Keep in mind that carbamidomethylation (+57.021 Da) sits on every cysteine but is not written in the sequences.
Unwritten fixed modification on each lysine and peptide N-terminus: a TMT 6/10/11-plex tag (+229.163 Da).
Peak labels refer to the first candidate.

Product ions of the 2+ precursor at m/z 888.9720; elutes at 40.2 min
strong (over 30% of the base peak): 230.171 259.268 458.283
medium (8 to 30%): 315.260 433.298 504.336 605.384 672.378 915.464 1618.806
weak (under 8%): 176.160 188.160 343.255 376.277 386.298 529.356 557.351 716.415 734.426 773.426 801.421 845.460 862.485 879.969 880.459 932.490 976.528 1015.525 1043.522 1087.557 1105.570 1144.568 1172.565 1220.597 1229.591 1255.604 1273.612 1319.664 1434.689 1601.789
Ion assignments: whole tag = 230.17; b2 = 458.28; b4 = 672.38; y2 = 433.30; y4 = 605.38; a1 = 315.26; b6 = 915.46; y3 = 504.34; b1 = 343.26; b5 = 801.42; b8 = 1172.57; y8 = 1105.57; b7 = 1043.52; y5 = 734.43; y1 = 376.28; b3 = 557.35; a7 = 1015.53; y9 = 1220.60; y7 = 976.53; a5 = 773.43; y10 = 1319.66; y6 = 862.49; y6-NH3 = 845.46; precursor-H2O++ = 879.97; precursor-NH3++ = 880.46; y11 = 1434.69; a3 = 529.36; b9 = 1273.61; b9-H2O = 1255.60; a8 = 1144.57; y8-H2O = 1087.56; y5-H2O = 716.42
Top hit: IDVDENQETAGK [high]
Chemical formula: C69[13C]8H127N17[15N]2O28 | Share of listed intensity explained: 65% | Bonds covered: 11 of 11 | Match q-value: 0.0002 | Protein: Thioredoxin (trxA, P14949) | Position in protein: 55-66 | Organism: Bacillus subtilis | Neutral mass: 1775.929 Da

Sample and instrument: Species sampled: Bacillus subtilis PY79. Peptides were generated by digestion with trypsin. The experiment used Orbitrap Fusion as its mass spectrometer.